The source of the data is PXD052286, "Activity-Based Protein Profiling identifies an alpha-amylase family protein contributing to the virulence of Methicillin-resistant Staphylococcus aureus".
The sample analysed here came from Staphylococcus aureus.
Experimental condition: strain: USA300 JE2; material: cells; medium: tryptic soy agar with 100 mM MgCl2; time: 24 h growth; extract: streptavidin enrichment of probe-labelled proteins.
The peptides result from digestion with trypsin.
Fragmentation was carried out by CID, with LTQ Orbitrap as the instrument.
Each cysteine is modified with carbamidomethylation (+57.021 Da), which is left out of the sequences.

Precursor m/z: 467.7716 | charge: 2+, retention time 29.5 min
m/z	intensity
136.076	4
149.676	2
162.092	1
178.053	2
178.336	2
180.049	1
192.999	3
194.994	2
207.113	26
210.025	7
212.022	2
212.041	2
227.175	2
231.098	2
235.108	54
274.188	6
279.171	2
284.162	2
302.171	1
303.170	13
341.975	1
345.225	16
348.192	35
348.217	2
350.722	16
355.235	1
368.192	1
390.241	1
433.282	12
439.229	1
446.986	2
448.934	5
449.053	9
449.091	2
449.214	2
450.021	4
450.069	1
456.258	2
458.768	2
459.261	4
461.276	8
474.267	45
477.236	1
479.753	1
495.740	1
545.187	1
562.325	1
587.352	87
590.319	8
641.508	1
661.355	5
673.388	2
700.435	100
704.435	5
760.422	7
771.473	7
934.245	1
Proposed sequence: YAILEAVR [99%]
Mods: none
Calculated monoisotopic mass: 933.5284 Da
Precursor error: +0.3 ppm
Intensity explained: 83%
Precursor neutral mass: 933.529 Da
Assignments:
y(2)+	274.19
y(3)+	345.23
y(4)+	474.27
y(5)+	587.35
y(6)+	700.44
y(6)++	350.72
y(7)+	771.47
b(2)+	235.11
b(3)+	348.19
b(4)+	461.28
b(5)+	590.32
b(6)+	661.36
b(7)+	760.42
y(4)-H2O+	456.26
a(2)+	207.11
a(4)+	433.28
a(5)+	562.33
precursor-H2O++	458.77
precursor-NH3++	459.26
int IL	227.18
Imm-Y	136.08